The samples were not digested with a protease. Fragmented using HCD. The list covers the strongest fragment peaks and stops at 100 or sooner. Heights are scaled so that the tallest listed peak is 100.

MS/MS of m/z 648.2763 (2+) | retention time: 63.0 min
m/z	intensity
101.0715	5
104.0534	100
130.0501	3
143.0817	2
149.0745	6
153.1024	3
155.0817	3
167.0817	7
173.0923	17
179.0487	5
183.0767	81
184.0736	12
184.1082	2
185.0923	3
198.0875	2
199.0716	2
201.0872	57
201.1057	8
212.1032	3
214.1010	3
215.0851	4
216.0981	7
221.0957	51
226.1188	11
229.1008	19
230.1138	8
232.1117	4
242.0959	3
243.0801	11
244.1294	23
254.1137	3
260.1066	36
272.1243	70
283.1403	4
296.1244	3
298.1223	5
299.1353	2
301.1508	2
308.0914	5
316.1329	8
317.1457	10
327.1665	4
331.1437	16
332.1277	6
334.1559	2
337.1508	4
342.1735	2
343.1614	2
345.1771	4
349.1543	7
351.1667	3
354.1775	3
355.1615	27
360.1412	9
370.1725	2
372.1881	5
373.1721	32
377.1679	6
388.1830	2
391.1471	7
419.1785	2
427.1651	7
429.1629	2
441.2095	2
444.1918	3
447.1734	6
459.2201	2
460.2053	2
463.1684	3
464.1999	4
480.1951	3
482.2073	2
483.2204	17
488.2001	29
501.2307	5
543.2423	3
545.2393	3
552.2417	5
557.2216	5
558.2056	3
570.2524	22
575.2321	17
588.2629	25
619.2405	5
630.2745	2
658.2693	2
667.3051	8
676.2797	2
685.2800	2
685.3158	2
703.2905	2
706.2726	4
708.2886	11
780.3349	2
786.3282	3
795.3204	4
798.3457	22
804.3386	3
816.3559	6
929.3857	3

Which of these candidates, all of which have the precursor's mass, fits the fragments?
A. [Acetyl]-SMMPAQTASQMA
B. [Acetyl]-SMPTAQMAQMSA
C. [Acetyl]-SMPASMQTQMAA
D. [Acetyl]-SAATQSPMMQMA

D, namely [Acetyl]-SAATQSPMMQMA.

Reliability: 99%
Annotation: {"y2": 221.0957, "y3": 349.1543, "y4": 480.1951, "y6": 708.2886, "y7": 795.3204, "b1": 130.0501, "b2": 201.0872, "b3": 272.1243, "b4": 373.1721, "b5": 501.2307, "b6": 588.2629, "b7": 685.3158, "b8": 816.3559, "y3-H2O": 331.1437, "y3-NH3": 332.1277, "y4-NH3": 463.1684, "b2-H2O": 183.0767, "b3-H2O": 254.1137, "b4-H2O": 355.1615, "b5-H2O": 483.2204, "b6-H2O": 570.2524, "b7-H2O": 667.3051, "b8-H2O": 798.3457, "b9-H2O": 929.3857, "a2": 173.0923, "a3": 244.1294, "a4": 345.1771, "int. AA": 143.0817, "int. SP-H2O": 167.0817, "int. SP": 185.0923, "int. QS-H2O": 198.0875, "int. PM-CO": 201.1057, "int. TQ-H2O": 212.1032, "int. QS": 216.0981, "int. PM": 229.1008, "int. TQ": 230.1138, "int. MQ-CO": 232.1117, "int. MQ": 260.1066, "int. ATQ-H2O": 283.1403, "int. SPM-H2O": 298.1223, "int. TQS-H2O": 299.1353, "int. ATQ": 301.1508, "int. SPM": 316.1329, "int. TQS": 317.1457, "int. PMM": 360.1412, "int. AATQ": 372.1881, "int. ATQS": 388.1830, "int. MMQ": 391.1471, "int. QSPM": 444.1918, "int. SPMM": 447.1734, "int. PMMQ": 488.2001, "int. PMMQM": 619.2405, "immonium Q": 101.0715, "immonium M": 104.0534}